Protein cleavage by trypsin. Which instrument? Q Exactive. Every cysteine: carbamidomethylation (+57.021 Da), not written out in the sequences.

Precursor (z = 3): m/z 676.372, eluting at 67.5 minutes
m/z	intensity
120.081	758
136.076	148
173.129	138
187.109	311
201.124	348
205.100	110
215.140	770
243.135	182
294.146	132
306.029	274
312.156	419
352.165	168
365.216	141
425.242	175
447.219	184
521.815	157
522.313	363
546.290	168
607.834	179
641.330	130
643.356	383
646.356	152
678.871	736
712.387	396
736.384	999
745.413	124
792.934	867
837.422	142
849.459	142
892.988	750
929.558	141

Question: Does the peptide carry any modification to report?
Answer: No.

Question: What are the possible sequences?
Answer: ELSLIDAAGDTIVPFRPGR (0.99)

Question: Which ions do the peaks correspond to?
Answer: 365.216 y6++, 521.815 y9++, 607.834 y11++, 643.356 y12++, 678.871 y13++, 736.384 y14++, 792.934 y15++, 849.459 y16++, 892.988 y17++, 243.135 b2, 712.387 y6-NH3, 312.156 b3-H2O, 425.242 b4-H2O, 215.140 a2, 173.129 int(LS-CO), 201.124 int(LS), 120.081 F immonium

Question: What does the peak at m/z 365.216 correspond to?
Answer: At m/z 365.216 the ion is y6++, which denotes the last 6 residues (PFRPGR), charge 2+.

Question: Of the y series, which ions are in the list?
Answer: y6, y9, y11, y12, y13, y14, y15, y16 and y17.